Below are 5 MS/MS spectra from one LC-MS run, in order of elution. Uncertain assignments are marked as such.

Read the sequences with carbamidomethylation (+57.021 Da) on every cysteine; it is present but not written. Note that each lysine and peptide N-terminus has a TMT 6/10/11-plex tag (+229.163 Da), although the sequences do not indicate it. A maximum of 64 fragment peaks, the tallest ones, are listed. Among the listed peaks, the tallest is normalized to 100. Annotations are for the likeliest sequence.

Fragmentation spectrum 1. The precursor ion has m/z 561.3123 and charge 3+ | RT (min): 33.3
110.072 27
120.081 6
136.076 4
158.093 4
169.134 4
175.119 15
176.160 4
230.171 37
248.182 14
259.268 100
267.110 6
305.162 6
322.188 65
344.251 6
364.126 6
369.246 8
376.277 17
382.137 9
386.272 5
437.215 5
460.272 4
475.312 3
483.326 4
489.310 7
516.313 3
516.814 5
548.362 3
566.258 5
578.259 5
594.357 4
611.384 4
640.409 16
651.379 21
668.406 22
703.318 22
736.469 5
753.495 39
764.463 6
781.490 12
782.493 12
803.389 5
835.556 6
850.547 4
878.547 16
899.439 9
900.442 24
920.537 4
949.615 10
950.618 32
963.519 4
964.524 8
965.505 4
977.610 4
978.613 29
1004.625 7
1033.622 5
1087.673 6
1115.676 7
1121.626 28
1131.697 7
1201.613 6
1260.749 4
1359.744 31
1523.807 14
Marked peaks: y1 175.119, y2 322.188, y3 437.215, b1 386.272, b7 1131.697, y1-NH3 158.093, y2-NH3 305.162, immonium F 120.081, immonium Y 136.076, intact tag 230.171
Best hit: RRLAYEINDFR - about even, 55%
Measured neutral mass: 1680.915 Da
Probably mixed in: RPQGIPVHEDFR/3 at m/z 560.64, with b2 483.326, y4 566.258, b3 611.384, b4 668.406, y5 703.318, b5 781.490, b6 878.547, y7 899.439, b7 977.610

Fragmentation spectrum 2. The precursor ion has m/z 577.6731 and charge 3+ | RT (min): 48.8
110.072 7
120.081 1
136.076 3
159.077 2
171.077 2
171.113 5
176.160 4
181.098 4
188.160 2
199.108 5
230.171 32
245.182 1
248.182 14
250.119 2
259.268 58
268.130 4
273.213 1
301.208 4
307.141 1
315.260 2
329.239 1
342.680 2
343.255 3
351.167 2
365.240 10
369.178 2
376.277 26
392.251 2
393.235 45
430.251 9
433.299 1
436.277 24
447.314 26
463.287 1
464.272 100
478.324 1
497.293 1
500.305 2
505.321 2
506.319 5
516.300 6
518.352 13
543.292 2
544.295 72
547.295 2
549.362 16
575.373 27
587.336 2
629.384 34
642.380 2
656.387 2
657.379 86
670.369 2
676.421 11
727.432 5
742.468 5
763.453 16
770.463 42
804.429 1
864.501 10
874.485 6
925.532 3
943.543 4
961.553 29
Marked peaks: y1 376.277, y2 447.314, b1 301.208, b4 544.295, b5 657.379, b6 770.463, a1 273.213, a4 516.300, a5 629.384, a6 742.468, immonium H 110.072, immonium Y 136.076, intact tag 230.171
Best hit: AGADLIITYHAK - highly likely, 90%
Backbone bonds with an ion: 6 of 11
From protein: Delta-aminolevulinic acid dehydratase (hemB, P30950)
Residues: 305-316
Protein's organism: Bacillus subtilis
Measured neutral mass: 1729.997 Da

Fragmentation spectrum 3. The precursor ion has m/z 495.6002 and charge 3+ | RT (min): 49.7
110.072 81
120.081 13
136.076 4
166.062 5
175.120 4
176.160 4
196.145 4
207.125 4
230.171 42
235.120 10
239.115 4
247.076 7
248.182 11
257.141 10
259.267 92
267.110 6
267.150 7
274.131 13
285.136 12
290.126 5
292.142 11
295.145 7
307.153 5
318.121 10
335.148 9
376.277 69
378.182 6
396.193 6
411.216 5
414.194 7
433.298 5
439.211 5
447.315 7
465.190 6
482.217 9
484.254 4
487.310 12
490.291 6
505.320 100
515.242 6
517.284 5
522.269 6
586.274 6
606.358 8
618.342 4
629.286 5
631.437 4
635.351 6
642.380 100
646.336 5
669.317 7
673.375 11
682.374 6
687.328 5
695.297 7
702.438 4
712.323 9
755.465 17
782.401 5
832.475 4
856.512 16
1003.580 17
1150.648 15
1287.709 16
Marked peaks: none made
Best hit: unassigned
Measured neutral mass: 1483.779 Da

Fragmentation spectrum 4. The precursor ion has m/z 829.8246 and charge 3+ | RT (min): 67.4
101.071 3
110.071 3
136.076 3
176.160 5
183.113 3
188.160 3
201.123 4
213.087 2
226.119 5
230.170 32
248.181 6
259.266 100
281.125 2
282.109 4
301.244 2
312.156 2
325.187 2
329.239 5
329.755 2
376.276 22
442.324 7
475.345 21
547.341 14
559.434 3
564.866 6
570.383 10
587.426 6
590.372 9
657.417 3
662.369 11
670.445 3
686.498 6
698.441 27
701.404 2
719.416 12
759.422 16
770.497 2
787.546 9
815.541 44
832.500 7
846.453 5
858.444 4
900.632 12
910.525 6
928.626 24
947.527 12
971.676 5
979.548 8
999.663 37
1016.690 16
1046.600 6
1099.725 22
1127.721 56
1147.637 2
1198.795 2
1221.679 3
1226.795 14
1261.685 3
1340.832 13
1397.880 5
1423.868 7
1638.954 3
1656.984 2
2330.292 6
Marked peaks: y1 376.276, y2 475.345, y3 590.372, y4 719.416, y5 832.500, y6 947.527, y7 1046.600, y8 1147.637, y9 1261.685, b1 587.426, b2 686.498, b3 815.541, b4 928.626, b5 999.663, b6 1127.721, b7 1226.795, b8 1340.832, y4-H2O 701.404, b9-H2O 1423.868, b11-NH3 1638.954, a1 559.434, a3 787.546, a4 900.632, a6 1099.725, a7 1198.795, internal TV-H2O 183.113, internal TV 201.123, immonium Q 101.071, intact tag 230.170
Best hit: KVEIAQVNTVDIEDVK - almost certain, 99%
Backbone bonds with an ion: 15 of 15
From protein: Manganese-dependent inorganic pyrophosphatase (ppaC, P37487)
Residues: 213-228
Protein's organism: Bacillus subtilis
Measured neutral mass: 2486.452 Da

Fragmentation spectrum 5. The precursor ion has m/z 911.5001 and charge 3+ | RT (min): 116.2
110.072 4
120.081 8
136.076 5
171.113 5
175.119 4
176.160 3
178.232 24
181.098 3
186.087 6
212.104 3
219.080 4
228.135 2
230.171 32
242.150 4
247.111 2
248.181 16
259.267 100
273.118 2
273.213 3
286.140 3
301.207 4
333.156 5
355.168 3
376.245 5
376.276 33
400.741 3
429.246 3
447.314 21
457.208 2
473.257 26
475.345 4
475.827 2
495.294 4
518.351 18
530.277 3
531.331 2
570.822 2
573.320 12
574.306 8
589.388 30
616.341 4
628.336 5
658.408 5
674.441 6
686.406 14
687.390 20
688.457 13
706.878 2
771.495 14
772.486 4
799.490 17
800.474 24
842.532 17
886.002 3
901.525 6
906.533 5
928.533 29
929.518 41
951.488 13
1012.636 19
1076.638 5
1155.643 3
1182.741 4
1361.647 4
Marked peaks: y1 376.276, y2 447.314, y3 518.351, y4 589.388, y5 688.457, y7 906.533, y9 1076.638, b1 301.207, b3 473.257, b4 574.306, b5 687.390, b6 800.474, b7 929.518, y6-CH4SO 771.495, y7-CH4SO 842.532, y9-CH4SO 1012.636, y11-CH4SO 1182.741, a1 273.213, a7 901.525, internal GIG 228.135, internal GLA 242.150, internal GNT 273.118, internal PTS 286.140, internal PTSGN 457.208, intact tag 230.171
Best hit: AGDTIIEPTSGNTGIGLAM[Oxidation]VAAAK - almost certain, 99%
Backbone bonds with an ion: 13 of 23
From protein: Cysteine synthase (cysK, A0A063XDB7)
Residues: 64-87
Protein's organism: Bacillus subtilis
Measured neutral mass: 2731.478 Da

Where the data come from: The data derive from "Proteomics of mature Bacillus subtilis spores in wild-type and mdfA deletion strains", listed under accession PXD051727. This sample is of Bacillus subtilis PY79 origin. Sample details: strain: PY79; material: mature spores; extract: high pH reversed-phase peptide fraction; fraction: 4. Enzymatic digestion was performed using trypsin. The data come from Orbitrap Fusion.